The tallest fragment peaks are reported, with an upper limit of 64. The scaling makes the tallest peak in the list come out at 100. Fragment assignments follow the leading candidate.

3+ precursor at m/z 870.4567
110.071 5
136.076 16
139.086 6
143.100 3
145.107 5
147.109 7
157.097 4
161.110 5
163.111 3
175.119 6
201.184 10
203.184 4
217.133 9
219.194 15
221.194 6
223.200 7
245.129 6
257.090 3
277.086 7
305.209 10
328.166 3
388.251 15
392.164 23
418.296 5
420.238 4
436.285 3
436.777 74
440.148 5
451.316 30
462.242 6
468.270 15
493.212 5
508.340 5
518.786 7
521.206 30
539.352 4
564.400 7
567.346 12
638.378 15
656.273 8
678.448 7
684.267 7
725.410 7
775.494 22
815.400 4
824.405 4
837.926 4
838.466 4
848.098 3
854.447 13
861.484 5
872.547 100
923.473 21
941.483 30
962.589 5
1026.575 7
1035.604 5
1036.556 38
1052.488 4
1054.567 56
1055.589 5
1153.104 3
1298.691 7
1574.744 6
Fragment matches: {"y1+ +K[iTRAQ8plex]": 451.316, "y2+ +L": 564.400, "y3+ +N": 678.448, "y4+ +P": 775.494, "y4++": 388.251, "y5+ +P": 872.547, "y5++": 436.777, "y6+ +Y": 1035.604, "b1+ +[iTRAQ8plex]-Y": 468.270, "b2+ +V": 567.346, "b3+ +A": 638.378, "b4+ +S": 725.410, "b5+ +E": 854.447, "b6+ +S": 941.483, "b7+ +L": 1054.567, "b9+ +PF": 1298.691, "b6-H2O+": 923.473, "b7-H2O+": 1036.556, "a2+": 539.352, "a7+": 1026.575, "int(PF-CO)": 217.133, "int(PF)": 245.129, "int(M[Oxidation]E)": 277.086, "int(PFM[Oxidation])": 392.164, "int(M[Oxidation]EY)": 440.148, "int(PFM[Oxidation]E)": 521.206, "int(PFM[Oxidation]EY)": 684.267, "imm. Y": 136.076, "cleaved tag": 305.209}
Peptide matches:
#1 [iTRAQ8plex]-YVASESLPFM[Oxidation]EYPPNLK[iTRAQ8plex], near certain
Formula: C107[13C]14H185N25[15N]2O34S; Theoretical neutral mass: 2608.3708 Da; Share of listed intensity explained: 76%; Source protein: Protein fucoxanthin chlorophyll a/c protein (Lhcr4, B7FQE1); Measured neutral mass: 2608.348 Da

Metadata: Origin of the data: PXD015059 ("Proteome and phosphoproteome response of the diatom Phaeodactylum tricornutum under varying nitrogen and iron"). Source species: Phaeodactylum tricornutum. Conditions of this sample: material: cells. Enzymatic digestion was performed using trypsin. Tandem mass spectra were obtained on LTQ Orbitrap Velos.